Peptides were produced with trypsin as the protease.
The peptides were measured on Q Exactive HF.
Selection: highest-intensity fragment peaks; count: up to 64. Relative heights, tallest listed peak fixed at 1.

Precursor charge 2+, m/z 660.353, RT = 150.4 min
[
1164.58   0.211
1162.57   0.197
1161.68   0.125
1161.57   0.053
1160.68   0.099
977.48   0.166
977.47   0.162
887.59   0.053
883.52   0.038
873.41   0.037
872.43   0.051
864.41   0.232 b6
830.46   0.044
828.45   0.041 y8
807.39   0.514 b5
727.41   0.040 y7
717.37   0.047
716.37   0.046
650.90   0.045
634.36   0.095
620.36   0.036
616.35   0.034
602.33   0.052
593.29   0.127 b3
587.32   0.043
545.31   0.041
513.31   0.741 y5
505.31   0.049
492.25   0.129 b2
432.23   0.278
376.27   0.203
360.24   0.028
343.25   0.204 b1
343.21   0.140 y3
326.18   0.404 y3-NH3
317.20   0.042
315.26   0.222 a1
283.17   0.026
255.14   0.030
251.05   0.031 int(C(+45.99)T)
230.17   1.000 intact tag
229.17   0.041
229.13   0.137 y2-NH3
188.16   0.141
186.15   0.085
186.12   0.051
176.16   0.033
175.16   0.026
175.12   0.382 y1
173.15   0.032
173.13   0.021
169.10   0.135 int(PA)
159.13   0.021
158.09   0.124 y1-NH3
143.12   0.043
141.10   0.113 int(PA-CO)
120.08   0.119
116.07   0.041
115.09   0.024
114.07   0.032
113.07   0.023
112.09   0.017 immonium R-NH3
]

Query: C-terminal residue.
Arginine (R).

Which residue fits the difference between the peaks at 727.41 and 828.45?
The gap comes to 101.04. The residue that fits is threonine (T), residue mass 101.05.

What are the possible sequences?
(+229.16)-IC(+45.99)TVDGIPAR
Confidence: 0.99

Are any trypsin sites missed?
It has none.

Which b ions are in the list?
b1, b2, b3, b5 and b6.

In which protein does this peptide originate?
Ras-related protein R-Ras (Rras, P10833, Mus musculus), residues 69 to 78 (shared; other genes: 1).

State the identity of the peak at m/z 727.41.
The peak at m/z 727.41 is the ion y7, which here means the last 7 residues (VDGIPAR), charge 1+.